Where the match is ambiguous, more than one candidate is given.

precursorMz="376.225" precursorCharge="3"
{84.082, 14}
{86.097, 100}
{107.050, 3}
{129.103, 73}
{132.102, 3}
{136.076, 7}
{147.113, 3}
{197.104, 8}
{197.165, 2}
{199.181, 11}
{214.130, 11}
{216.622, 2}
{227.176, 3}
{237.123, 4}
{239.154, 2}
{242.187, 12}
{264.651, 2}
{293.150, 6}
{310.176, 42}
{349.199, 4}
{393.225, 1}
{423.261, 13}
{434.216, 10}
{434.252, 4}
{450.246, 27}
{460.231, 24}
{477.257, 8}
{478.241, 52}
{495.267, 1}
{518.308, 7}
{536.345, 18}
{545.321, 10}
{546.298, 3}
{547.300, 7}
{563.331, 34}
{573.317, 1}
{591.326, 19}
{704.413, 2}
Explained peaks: y2 (310.176), y3 (423.261), y4 (536.345), b2 (214.130), b4 (478.241), b5 (591.326), b6 (704.413), y2-NH3 (293.150), b2-NH3 (197.104), b4-H2O (460.231), b5-H2O (573.317), a3 (349.199), a4 (450.246), a5 (563.331), int IL-CO (199.181), int IL (227.176), int IK (242.187), immonium K-NH3 (84.082), immonium L/I (86.097), immonium Y (136.076)
Sequence: GRYTILIKY [very high]
Formula: C54H87N13O13
Theoretical neutral mass: 1125.6546 Da
Bonds covered: 5 of 8
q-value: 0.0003
Protein match: Filamin-A (FLNA, P21333)
Stretches of unproven order: G1-R2, Y3-T4, K8-Y9

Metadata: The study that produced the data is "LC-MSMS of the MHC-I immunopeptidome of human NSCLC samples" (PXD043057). Species: Homo sapiens. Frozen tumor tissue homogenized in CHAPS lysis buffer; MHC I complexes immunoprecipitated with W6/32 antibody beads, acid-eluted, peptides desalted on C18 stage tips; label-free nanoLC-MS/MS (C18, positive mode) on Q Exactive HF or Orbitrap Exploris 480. Sample details: material: lung tumor tissue; clinical group: non-small cell lung carcinoma; extract: MHC class I immunoprecipitation (W6/32), eluted peptides. No protease was used to prepare these peptides.